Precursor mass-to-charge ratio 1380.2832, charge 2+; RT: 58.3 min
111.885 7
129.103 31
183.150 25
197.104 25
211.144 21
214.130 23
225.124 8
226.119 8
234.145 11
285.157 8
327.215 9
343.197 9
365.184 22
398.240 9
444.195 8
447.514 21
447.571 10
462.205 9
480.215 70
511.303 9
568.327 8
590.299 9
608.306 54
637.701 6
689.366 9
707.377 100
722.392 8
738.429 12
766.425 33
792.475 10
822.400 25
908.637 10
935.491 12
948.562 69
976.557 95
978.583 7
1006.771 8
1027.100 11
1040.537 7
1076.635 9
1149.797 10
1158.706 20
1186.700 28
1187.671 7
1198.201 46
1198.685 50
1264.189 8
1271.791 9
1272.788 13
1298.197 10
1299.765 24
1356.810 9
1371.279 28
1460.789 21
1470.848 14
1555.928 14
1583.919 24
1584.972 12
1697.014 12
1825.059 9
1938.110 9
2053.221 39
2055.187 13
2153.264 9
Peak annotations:
- y_2+ +SK, 234.145
- y_3+ +M, 365.184
- y_4+ +D, 480.215
- y_5+ +K, 608.306
- y_6+ +V, 707.377
- y_7+ +D, 822.400
- y_8+ +L, 935.491
- y_13+, 1460.789
- b_2+ +GR, 214.130
- b_3+ +L, 327.215
- b_5+ +PS, 511.303
- b_6+ +G, 568.327
- b_8+ +PT, 766.425
- b_10+ +PL, 976.557
- b_12+ +PI, 1186.700
- b_13+ +I, 1299.765
- b_14+ +G, 1356.810
- b_15+ +N, 1470.848
- b_16+ +I, 1583.919
- b_16++, 792.475
- b_17+ +L, 1697.014
- b_18+ +Q, 1825.059
- b_20+ +LD, 2053.221
- b_20++, 1027.100
- b_21++ +V, 1076.635
- b_23++ +KD, 1198.201
- y_1-H2O+, 129.103
- y_4-H2O+, 462.205
- y_5-H2O+, 590.299
- y_6-H2O+, 689.366
- y_13-NH3++, 722.392
- b_2-NH3+, 197.104
- a_8+, 738.429
- a_10+, 948.562
- a_12+, 1158.706
- a_13+, 1271.791
- parent-H2O++, 1371.279
- int(LP-CO), 183.150
- int(LP), 211.144
- int(IGN), 285.157
- int(DVK), 343.197
- int(IIGN), 398.240
- a_13+ isotope, 1272.788
Hits:
#1 GRLPSGPTPLPIIGNILQLDVKDMSK, high, 99%
Mods: none
Molecular formula: C123H211N33O36S
Calculated monoisotopic mass: 2758.5415 Da
Error: +3.7 ppm
Intensity explained: 81%
Cleavages seen: 19 of 25
Protein: Cytochrome P450 2C18 (CYP2C18, P33260)
Species: Homo sapiens

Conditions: Organism of origin: Homo sapiens. Proteins were cut into peptides with trypsin. Fragmentation | HCD.